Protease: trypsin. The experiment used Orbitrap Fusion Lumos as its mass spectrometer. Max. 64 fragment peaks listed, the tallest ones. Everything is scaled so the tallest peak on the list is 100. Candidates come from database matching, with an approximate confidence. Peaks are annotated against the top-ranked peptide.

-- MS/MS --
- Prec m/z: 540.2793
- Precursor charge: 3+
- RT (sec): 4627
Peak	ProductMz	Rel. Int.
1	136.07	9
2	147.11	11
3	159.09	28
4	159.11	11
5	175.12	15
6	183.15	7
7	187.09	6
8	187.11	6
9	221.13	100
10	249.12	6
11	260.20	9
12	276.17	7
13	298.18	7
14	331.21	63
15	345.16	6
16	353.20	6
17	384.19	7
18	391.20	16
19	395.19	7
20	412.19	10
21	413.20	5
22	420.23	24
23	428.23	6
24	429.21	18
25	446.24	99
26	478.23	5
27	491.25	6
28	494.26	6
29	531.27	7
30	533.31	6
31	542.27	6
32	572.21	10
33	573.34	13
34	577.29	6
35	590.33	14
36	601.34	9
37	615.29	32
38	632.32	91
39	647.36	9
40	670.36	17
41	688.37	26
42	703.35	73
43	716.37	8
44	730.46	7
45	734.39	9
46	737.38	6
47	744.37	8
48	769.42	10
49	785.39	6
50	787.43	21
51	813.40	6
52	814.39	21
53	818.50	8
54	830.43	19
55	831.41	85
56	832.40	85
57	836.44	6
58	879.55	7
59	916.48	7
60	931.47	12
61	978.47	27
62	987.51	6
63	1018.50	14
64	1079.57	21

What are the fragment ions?
y1 +R	175.12
y3 +GV	331.21
y4 +N(deam)	446.24
y5 +W	632.32
y6 +A	703.35
y7 +E	832.40
y8 +V	931.47
y9 +S	1018.50
b2 +FK	276.17
b3 +D	391.20
b5 +PI	601.34
b6 +S	688.37
b7 +V	787.43
b8 +E	916.48
b9 +A	987.51
b9++	494.26
y4-H2O	428.23
y4-NH3	429.21
y5-NH3	615.29
y7-H2O	814.39
b6-H2O	670.36
a5	573.34
internal SV-CO	159.11
internal SV	187.11
internal PIS	298.18
internal DPIS	413.20
imm W	159.09

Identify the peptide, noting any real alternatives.
- FKDPISVEAWN(deam)GVR | 99%

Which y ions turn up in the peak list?
y1, y3, y4, y5, y6, y7, y8 and y9.

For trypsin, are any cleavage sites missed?
Cleavage did not occur after K2; the total is 1.

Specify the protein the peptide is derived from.
Carboxylic ester hydrolase (g.39966, A0A1B6F8S3, Cuerna arida), residues 66 to 79.